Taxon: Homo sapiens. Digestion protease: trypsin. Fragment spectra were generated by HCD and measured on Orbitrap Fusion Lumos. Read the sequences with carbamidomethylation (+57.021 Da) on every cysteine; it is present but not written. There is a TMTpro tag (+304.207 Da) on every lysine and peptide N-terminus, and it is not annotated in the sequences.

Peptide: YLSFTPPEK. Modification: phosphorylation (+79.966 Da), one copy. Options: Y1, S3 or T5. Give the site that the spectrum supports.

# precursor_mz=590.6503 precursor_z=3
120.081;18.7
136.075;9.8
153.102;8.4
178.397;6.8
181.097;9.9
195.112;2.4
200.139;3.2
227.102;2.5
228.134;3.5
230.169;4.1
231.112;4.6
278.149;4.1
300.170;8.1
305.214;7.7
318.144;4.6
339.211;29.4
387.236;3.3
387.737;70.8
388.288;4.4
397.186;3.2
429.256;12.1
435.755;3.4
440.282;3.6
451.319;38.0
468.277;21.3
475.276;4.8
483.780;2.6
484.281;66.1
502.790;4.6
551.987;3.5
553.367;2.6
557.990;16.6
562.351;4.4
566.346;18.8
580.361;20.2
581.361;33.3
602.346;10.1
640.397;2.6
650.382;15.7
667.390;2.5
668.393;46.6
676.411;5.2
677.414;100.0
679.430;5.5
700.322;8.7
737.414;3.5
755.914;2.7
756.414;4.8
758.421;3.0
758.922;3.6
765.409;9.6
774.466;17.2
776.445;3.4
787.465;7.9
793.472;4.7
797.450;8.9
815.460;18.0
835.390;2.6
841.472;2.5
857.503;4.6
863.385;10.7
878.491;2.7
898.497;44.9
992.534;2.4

Modified at T5: YLSFT(ph)PPEK. The fragment evidence, b3 at 668.393 and b4 at 815.460, agrees with T5 but not with S3. b1 at 468.277, b2 at 581.361 and b3 at 668.393 can be explained by T5 but not by Y1.

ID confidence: 99%
Marked peaks: imm(F) at 120.08, imm(Y) at 136.08, internal PP at 195.11, internal PE at 227.10, whole tag at 305.21, y3++ at 339.21, y4++ at 387.74, y5-H3PO4++ at 429.26, a1 at 440.28, y1 at 451.32, b1 at 468.28, y6-H3PO4++ at 502.79, a2 at 553.37, precursor-H3PO4+++ at 557.99, y2-H2O at 562.35, y2 at 580.36, b2 at 581.36, a3 at 640.40, b3-H2O at 650.38, b3 at 668.39, y3 at 677.41, y4 at 774.47, a4 at 787.47, b4-H2O at 797.45, b4 at 815.46, y5-H3PO4 at 857.50, b5-H3PO4 at 898.50